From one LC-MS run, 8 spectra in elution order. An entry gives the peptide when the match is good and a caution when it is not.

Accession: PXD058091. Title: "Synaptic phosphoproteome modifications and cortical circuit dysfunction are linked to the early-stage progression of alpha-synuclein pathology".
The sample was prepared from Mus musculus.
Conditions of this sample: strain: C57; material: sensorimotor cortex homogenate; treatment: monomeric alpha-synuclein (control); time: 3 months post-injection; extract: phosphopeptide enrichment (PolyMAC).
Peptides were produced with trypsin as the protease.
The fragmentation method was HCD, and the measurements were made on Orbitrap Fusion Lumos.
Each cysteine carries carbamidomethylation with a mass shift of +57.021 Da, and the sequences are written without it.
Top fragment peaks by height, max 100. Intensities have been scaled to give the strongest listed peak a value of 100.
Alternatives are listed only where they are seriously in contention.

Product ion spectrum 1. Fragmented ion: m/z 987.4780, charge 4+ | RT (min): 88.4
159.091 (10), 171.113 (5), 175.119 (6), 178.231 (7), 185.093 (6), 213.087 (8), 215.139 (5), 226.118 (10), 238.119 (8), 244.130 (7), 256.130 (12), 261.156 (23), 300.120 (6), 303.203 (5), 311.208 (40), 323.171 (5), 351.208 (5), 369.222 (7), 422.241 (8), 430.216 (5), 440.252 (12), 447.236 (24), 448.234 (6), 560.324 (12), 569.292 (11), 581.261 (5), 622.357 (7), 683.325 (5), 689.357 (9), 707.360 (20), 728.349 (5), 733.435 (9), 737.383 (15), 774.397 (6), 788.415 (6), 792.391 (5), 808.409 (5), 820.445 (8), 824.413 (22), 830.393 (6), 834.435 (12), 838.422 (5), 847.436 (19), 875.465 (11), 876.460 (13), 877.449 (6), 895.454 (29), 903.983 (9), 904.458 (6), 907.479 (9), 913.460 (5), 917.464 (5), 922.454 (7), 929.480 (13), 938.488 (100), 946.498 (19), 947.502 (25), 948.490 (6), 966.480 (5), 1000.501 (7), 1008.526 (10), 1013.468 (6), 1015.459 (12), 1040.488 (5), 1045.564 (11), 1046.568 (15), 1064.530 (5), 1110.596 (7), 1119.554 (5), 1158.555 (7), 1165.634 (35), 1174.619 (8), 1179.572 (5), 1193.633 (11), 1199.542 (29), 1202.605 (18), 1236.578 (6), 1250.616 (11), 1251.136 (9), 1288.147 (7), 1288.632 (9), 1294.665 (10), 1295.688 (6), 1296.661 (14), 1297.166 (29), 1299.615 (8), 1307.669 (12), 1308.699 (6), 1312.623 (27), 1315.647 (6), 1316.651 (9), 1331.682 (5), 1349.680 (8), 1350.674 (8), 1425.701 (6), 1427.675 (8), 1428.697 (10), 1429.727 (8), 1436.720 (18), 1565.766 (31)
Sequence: GIDPPQVLSPDMVPPSERGT[Phospho]PIPDSSSTLASGEFTGVK picked at isotope +1
Reliability: possible, 40%
Other candidates: GIDPPQVLSPDMVPPSERGTPIPDS[Phospho]SSTLASGEFTGVK picked at isotope +1 (unlikely, 10%); GIDPPQVLSPDMVPPSERGTPIPDSS[Phospho]STLASGEFTGVK picked at isotope +1 (unlikely, 10%); GIDPPQVLSPDMVPPS[Phospho]ERGTPIPDSSSTLASGEFTGVK picked at isotope +1 (unlikely, 10%)
Observed mass: 3945.883 Da (M+1 peak)
Peak identities, assuming the first: b2 171.113, internal-SPD 300.120, y3 303.203, internal-PPQ 323.171, internal-PPQV 422.241, y9 2+ 448.234, internal-PPQVLS 622.357, b7-H2O 689.357, b7 707.360, y7 737.383, b8 820.445, y8 824.413, y9-H2O 877.449, y9 895.454, b9 907.479, y19-H3PO4 2+ 938.488, y10 1008.526, b11 1119.554, y22 2+ 1158.555, y12-NH3 1179.572, b12 1250.616, b24 2+ 1288.632, b13-H2O 1331.682, b13 1349.680, b13 13C 1350.674, b14-H2O 1428.697, b14-NH3 1429.727

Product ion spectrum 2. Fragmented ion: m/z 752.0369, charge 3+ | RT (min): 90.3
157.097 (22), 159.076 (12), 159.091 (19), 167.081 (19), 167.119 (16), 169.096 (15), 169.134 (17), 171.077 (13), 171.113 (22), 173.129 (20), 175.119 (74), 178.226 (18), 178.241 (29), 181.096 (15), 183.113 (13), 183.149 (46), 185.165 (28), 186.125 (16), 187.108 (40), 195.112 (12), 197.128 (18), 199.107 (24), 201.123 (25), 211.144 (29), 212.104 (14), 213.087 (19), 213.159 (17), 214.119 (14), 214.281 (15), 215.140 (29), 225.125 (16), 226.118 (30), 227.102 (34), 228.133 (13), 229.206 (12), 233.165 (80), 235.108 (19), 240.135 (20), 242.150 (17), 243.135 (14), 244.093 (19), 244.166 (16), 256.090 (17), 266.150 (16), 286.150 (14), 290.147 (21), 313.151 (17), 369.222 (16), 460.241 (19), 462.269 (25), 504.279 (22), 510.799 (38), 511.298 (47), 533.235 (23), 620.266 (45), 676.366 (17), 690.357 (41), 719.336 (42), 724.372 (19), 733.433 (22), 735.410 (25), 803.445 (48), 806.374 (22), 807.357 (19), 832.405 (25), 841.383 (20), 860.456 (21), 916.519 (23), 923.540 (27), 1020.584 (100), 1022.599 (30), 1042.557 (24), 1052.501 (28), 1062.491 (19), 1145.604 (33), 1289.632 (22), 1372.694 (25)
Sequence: GVNWAAFHPTMPLIVSGADDR
Reliability: probable, 90%
Mass error: -5.0 ppm | Matched intensity: 14% | Observed mass: 2253.089 Da | Order not fixed by the main ion series: G1-V2, N3-M11, P12-I14, G17-D19
Peak identities: b2 157.097, imm W 159.091, y1 175.119, y2 290.147, y5 533.235, y6 620.266, y7 719.336, y10 1042.557

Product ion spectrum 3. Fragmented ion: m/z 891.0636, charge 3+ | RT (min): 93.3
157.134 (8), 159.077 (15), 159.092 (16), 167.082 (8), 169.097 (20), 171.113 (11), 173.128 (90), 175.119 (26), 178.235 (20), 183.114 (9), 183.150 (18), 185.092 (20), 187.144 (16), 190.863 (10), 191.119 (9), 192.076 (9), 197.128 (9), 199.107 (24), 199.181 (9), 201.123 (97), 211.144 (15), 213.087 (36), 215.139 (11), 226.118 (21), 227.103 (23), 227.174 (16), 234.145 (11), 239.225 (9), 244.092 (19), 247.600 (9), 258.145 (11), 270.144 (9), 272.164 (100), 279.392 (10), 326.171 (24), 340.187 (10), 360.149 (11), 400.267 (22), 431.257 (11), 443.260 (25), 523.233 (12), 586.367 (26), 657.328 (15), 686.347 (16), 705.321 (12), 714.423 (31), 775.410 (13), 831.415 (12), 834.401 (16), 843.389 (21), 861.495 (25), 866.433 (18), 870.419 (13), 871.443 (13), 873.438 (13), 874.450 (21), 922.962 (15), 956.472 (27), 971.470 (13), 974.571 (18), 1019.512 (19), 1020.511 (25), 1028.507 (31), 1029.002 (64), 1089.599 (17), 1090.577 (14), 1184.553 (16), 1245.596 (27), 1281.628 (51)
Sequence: SLAFPDLS[Phospho]EGS[Phospho]STEDLFQSVKPR picked at isotope +1
Reliability: unlikely, 30%
Other candidates: SLAFPDLS[Phospho]EGSS[Phospho]TEDLFQSVKPR picked at isotope +1 (unlikely, 30%); SLAFPDLS[Phospho]EGSST[Phospho]EDLFQSVKPR picked at isotope +1 (unlikely, 15%); SLAFPDLSEGS[Phospho]S[Phospho]TEDLFQSVKPR picked at isotope +1 (unlikely, 10%)
Organism: Mus musculus | Observed mass: 2670.169 Da (M+1 peak)
Peak identities, assuming the first: a2 173.128, y1 175.119, b2-H2O 183.114, b2 201.123, b3 272.164, internal-PDL 326.171, y3 400.267, y7 2+ 431.257, internal-QSVK 443.260, y5 586.367, y6 714.423, y15-H3PO4 2+ 831.415, y7 861.495, y8 974.571, y9 1089.599

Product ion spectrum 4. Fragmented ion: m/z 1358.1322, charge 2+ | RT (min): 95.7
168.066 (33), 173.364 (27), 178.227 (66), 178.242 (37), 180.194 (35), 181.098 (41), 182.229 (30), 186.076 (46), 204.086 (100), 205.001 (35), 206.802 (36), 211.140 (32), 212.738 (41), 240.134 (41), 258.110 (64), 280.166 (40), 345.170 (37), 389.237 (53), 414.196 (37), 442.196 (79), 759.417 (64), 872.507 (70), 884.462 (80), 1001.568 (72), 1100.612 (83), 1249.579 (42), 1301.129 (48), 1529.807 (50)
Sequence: LS[Phospho]N[Deamidated]GSIDSTDDTSQIVELQELLEK
Reliability: likely, 80%
Observed mass: 2714.250 Da
Peak identities: y3 389.237, b5-H3PO4 442.196, y6 759.417, y7 872.507, y8 1001.568, y9 1100.612, y13 1529.807

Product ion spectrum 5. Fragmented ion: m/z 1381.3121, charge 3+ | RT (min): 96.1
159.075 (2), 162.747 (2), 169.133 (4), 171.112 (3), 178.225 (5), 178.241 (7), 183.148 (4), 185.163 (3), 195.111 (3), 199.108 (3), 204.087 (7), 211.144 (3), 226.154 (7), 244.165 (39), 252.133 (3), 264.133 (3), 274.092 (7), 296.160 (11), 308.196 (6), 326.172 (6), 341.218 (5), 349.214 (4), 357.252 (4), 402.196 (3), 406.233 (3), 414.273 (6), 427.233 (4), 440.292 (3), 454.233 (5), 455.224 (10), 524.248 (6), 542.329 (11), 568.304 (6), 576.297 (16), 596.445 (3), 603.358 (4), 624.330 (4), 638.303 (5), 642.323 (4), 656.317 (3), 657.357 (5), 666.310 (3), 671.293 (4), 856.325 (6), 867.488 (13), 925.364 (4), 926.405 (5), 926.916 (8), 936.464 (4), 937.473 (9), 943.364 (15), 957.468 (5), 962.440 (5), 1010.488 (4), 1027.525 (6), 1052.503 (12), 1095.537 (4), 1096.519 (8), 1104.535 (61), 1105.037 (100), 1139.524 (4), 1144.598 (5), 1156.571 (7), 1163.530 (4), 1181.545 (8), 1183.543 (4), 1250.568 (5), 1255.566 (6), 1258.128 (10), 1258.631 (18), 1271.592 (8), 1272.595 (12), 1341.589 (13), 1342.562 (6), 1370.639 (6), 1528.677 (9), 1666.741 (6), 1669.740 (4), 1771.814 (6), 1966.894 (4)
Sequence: ASNS[Phospho]LISGLSQDEEDPPLPPTPMNSLVDECPLDQGLPK picked at isotope +1
Reliability: possible, 50%
Other candidates: ASNSLISGLS[Phospho]QDEEDPPLPPTPMNSLVDECPLDQGLPK picked at isotope +1 (unlikely, 15%); ASNSLIS[Phospho]GLSQDEEDPPLPPTPMNSLVDECPLDQGLPK picked at isotope +1 (unlikely, 10%); ASNS[Phospho]LISGLSQDEEDPPLPPTPMN[Deamidated]SLVDECPLDQGLPK (unlikely, 10%)
Organism: Mus musculus | Observed mass: 4140.914 Da (M+1 peak)
Peak identities, assuming the first: b2 159.075, y2-H2O 226.154, y2 244.165, internal-PPT 296.160, internal-PPL 308.196, internal-PLD 326.172, y3 357.252, y4 414.273, b5-H3PO4 455.224, y5 542.329, b6-H3PO4 568.304, internal-PLDQGL 624.330, internal-PMNSLV 642.323, y6 657.357, y8 867.488, y9-NH3 1010.488, y9 1027.525, y20-H2O 2+ 1095.537, y20 2+ 1104.535, y20 2+ 13C 1105.037, y10 1156.571, y23 2+ 1258.128, y23 2+ 13C 1258.631, y11 1271.592, y11 13C 1272.595, b15-H3PO4 1528.677

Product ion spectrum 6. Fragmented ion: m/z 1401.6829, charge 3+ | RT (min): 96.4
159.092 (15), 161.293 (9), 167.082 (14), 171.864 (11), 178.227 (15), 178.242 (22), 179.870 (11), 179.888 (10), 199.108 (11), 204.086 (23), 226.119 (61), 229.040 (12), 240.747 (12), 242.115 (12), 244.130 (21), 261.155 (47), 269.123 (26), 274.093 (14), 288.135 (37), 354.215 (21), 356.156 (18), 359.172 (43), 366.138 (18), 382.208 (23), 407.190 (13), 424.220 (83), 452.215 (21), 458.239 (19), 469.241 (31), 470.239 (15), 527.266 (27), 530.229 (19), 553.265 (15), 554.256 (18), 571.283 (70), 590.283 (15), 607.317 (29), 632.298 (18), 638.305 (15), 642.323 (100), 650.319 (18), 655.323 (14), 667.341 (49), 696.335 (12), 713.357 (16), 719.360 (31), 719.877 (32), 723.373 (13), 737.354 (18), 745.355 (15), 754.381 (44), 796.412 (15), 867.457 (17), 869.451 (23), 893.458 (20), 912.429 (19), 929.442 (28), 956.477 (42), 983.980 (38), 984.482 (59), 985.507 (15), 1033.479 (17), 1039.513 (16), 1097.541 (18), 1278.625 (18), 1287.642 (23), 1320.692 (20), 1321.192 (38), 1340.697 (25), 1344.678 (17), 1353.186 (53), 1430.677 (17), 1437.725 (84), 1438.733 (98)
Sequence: TWAVSSVDTVLSPTSPGNLPQPESFS[Phospho]PPSSISNIAFYNK picked at isotope +1
Reliability: possible, 40%
Other candidates: TWAVSSVDTVLS[Phospho]PTSPGNLPQPESFSPPSSISNIAFYNK picked at isotope +1 (unlikely, 20%); TWAVSSVDTVLSPTSPGNLPQPES[Phospho]FSPPSSISNIAFYNK picked at isotope +1 (unlikely, 15%); TWAVSSVDT[Phospho]VLSPTSPGNLPQPESFSPPSSISNIAFYNK picked at isotope +1 (unlikely, 5%)
Organism: Mus musculus | Observed mass: 4202.027 Da (M+1 peak)
Peak identities, assuming the first: imm W 159.092, internal-PT 199.108, internal-PQ 226.119, internal-SPG 242.115, y2-NH3 244.130, y2 261.155, internal-PGN 269.123, b2 288.135, internal-SPGN 356.156, b3 359.172, internal-PGNL 382.208, y3-NH3 407.190, y3 424.220, internal-PQPE 452.215, b4 458.239, y8-NH3 2+ 470.239, b5-H2O 527.266, y4-NH3 554.256, y4 571.283, internal-PGNLPQ 607.317, b6 632.298, y5 642.323, b7-H2O 713.357, y13 2+ 719.360, y7 869.451, b9-H2O 929.442, y8 956.477, y18-H3PO4 2+ 983.980, y18-H3PO4 2+ 13C 984.482, y12 1340.697, y13 1437.725, y13 13C 1438.733

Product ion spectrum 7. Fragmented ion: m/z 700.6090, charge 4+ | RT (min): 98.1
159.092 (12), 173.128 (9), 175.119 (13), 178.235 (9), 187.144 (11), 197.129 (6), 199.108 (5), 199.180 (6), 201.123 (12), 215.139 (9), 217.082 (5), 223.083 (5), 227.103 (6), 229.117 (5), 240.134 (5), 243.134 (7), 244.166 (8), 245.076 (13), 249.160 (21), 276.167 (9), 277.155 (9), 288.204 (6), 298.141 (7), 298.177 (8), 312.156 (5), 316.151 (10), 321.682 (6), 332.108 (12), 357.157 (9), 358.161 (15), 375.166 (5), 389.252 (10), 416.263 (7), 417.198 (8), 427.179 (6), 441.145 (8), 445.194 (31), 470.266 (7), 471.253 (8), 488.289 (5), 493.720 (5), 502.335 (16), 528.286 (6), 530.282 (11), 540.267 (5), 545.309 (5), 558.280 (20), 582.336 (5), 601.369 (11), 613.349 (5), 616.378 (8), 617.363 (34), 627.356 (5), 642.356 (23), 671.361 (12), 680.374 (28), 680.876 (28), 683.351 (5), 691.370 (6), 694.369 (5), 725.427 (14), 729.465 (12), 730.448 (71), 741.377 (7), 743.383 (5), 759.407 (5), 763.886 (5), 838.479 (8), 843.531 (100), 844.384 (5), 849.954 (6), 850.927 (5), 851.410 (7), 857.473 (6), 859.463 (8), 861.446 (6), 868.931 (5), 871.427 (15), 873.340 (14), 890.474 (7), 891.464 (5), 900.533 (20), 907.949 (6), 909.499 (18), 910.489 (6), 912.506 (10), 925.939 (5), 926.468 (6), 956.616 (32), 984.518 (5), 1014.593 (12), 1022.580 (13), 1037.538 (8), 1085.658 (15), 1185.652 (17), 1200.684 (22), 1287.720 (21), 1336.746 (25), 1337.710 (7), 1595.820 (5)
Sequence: TPVVMVDEILSSS[Phospho]PPKFTFPEAGLR picked at isotope +2
Reliability: possible, 60%
Other candidates: TPVVMVDEILS[Phospho]SSPPKFTFPEAGLR picked at isotope +2 (unlikely, 20%); TPVVMVDEILSS[Phospho]SPPKFTFPEAGLR picked at isotope +2 (unlikely, 10%)
Organism: Mus musculus | Observed mass: 2798.407 Da (M+2 peak)
Peak identities, assuming the first: y1 175.119, b2 199.108, y2 288.204, b3 298.177, y6 2+ 321.682, y4 416.263, b5 528.286, y5 545.309, b6 627.356, y6 642.356, y12-H2O 2+ 671.361, y12 2+ 680.374, y12 2+ 13C 680.876, y13 2+ 763.886, b8 871.427, y8 890.474, b9 984.518, y9 1037.538

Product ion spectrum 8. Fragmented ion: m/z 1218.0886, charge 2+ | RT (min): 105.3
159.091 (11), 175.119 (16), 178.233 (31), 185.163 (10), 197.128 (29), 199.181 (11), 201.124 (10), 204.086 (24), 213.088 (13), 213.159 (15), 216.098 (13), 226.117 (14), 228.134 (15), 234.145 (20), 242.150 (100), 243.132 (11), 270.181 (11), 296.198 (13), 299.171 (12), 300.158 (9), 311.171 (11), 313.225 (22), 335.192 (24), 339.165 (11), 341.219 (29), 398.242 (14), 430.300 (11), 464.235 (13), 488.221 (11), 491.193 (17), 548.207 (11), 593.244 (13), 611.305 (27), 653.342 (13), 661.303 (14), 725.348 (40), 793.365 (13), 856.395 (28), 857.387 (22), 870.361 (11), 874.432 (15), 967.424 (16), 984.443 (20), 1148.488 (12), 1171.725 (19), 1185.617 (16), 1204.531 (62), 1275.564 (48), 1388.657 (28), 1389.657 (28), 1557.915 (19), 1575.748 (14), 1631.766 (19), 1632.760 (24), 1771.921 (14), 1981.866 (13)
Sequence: GALVLGYEGWLAGYQMNFETSK picked at isotope +1
Reliability: possible, 60%
Observed mass: 2434.163 Da (M+1 peak)
Peak identities: imm W 159.091, internal-LV-CO 185.163, internal-LV 213.159, y2 234.145, b3 242.150, internal-VLG 270.181, a4 313.225, y3 335.192, b4 341.219, y4 464.235, y5 611.305, y6 725.348, y7 856.395, y8-NH3 967.424, y8 984.443, y10 1204.531, y11 1275.564, y12 1388.657, y12 13C 1389.657, y14 1631.766, y14 13C 1632.760